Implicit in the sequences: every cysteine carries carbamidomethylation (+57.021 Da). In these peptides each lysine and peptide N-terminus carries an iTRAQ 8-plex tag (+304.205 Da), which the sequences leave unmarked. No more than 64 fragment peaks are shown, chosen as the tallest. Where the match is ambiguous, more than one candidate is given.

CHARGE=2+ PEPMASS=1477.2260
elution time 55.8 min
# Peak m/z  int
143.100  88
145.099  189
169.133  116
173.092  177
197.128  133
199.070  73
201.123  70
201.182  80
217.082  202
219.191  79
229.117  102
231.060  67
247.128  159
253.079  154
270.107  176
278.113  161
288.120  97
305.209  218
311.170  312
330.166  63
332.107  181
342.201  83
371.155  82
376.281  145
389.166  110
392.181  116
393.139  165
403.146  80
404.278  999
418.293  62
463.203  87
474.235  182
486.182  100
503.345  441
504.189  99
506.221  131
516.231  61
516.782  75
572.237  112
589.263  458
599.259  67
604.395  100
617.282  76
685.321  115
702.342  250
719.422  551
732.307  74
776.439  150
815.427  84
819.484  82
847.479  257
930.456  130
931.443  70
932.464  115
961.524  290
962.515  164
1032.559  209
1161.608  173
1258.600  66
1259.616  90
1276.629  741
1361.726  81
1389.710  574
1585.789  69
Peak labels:
247.128,y2 +DL
463.203,y4 +TD
404.278,b1 +V
503.345,b2 +V
604.395,b3 +T
719.422,b4 +D
776.439,b5 +G
847.479,b6 +A
961.524,b7 +N
1032.559,b8 +A
1161.608,b9 +E
1276.629,b10 +D
1389.710,b11 +L
229.117,y2-18
516.231,y5-18
732.307,y7-18
376.281,a1
819.484,a6
169.133,int. PV-28
173.092,int. TA
197.128,int. PV
199.070,int. TD-18
201.123,int. VT
217.082,int. TD
231.060,int. DD
270.107,int. DTA-18
278.113,int. NY
288.120,int. DTA
311.170,int. PVN
330.166,int. LDT
332.107,int. TDD
342.201,int. DLL
389.166,int. DTAT
392.181,int. YDL
393.139,int. NYD
403.146,int. ATDD
474.235,int. PVNY
506.221,int. NYDL
589.263,int. PVNYD
702.342,int. PVNYDL
305.209,tag ion
Peptide call: VVTDGANAEDLPVNYDLLDTATDDL
P(correct): 0.99
Modified residues: only the fixed ones | Molecular formula: C120[13C]7H201N30[15N]O49 | Mass error: -0.7 ppm | Share of listed intensity explained: 80% | Cleavages seen: 13 of 24 | Taxon: Penaeus vannamei | Order not shown by the fragments: P12-A21, T22-D23, D24-L25

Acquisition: Source species: Penaeus vannamei. Recorded for this sample: material: hepatopancreas; treatment: white spot syndrome virus infection; time: 12 h post infection. Proteolytic enzyme: trypsin. MS used: Q Exactive HF.